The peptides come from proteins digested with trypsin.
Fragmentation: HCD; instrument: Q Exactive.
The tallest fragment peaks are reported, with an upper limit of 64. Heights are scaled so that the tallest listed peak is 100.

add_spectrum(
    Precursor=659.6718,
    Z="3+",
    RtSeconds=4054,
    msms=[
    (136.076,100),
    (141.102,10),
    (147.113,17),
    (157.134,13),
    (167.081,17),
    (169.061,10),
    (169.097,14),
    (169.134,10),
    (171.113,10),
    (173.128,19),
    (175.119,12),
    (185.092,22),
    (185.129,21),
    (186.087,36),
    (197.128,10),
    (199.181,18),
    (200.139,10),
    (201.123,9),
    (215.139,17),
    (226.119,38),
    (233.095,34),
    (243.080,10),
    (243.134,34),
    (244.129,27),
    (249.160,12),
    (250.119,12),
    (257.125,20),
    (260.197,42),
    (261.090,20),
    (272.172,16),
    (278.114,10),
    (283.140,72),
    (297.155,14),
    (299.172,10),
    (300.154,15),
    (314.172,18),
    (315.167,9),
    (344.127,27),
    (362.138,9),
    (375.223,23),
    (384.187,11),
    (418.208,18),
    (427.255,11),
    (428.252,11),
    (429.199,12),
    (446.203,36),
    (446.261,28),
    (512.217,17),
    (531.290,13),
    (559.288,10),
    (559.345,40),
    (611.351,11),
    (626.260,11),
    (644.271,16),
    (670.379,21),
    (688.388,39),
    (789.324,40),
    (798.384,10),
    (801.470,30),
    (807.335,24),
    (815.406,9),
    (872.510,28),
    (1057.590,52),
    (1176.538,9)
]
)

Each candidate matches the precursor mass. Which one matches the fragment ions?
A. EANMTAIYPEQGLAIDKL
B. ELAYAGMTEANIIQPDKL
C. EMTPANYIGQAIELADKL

Chosen: C (EMTPANYIGQAIELADKL). Matched b and y ion counts: 3 for A, 4 for B and 13 for C.

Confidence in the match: 99%
Assigned peaks: 136.076 -> immonium Y, 141.102 -> int(PA-CO), 157.134 -> int(AI-CO), 169.097 -> int(PA), 171.113 -> int(IG), 185.129 -> int(AI), 186.087 -> int(AN), 215.139 -> int(IE-CO), 233.095 -> a2, 243.080 -> b2-H2O, 243.134 -> int(IE), 244.129 -> int(DK), 250.119 -> int(NY-CO), 257.125 -> int(GQA), 260.197 -> y2, 261.090 -> b2, 278.114 -> int(NY), 283.140 -> int(PAN), 299.172 -> int(IGQ), 300.154 -> int(LAD), 314.172 -> int(AIE), 315.167 -> int(ADK), 344.127 -> b3-H2O, 362.138 -> b3, 375.223 -> y3, 384.187 -> int(TPAN), 427.255 -> int(AIEL), 428.252 -> y4-H2O, 429.199 -> int(ELAD), 446.203 -> int(PANY), 446.261 -> y4, 512.217 -> b5-H2O, 559.288 -> int(PANYI), 559.345 -> y5, 626.260 -> b6-H2O, 644.271 -> b6, 670.379 -> y6-H2O, 688.388 -> y6, 789.324 -> b7-H2O, 801.470 -> y7, 807.335 -> b7, 872.510 -> y8, 1057.590 -> y10, 1176.538 -> b11